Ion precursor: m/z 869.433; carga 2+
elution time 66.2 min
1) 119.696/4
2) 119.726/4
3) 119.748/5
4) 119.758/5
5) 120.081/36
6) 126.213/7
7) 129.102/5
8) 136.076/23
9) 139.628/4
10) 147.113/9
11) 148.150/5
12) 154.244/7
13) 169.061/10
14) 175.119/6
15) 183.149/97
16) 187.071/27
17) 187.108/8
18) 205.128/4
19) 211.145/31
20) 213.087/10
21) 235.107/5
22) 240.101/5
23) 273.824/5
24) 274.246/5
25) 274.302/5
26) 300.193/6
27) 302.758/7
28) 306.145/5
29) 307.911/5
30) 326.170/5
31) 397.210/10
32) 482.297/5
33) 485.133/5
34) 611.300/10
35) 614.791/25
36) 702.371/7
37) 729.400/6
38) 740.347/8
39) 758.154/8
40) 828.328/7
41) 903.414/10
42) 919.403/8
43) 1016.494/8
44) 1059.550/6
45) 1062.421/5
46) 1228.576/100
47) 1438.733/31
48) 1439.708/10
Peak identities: 147.113: y(1) +K; 611.300: y(5); 740.347: y(6) +E; 903.414: y(7) +Y; 1016.494: y(8) +L; 1228.576: y(10) +PD; 614.791: y(10)++; 1438.733: y(12) +PI; 187.071: b(2) +EG; 397.210: b(4) +IP; 129.102: y(1)-H2O; 169.061: b(2)-H2O; 183.149: internal-IP-CO; 211.145: internal-IP; 213.087: internal-PD; 235.107: internal-AY; 326.170: internal-IPD; 136.076: Y immonium
Best match: EGIPIPDLYETEAYK
Confidence: 99%
Lower-ranked matches: none
PTMs: none
Matched intensity: 68%
Bonds covered: 9 of 14
Taxon: Drosophila melanogaster
Precursor neutral mass: 1736.851 Da
Order taken from the database: E1-G2, P6-D7, T11-Y14

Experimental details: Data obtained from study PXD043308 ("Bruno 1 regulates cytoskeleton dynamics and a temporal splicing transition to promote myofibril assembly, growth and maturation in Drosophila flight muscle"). Origin (species): Drosophila melanogaster. Conditions of this sample: material: flight muscle. The proteins underwent trypsin digestion. MS instrument: Q Exactive HF | fragmentation: HCD.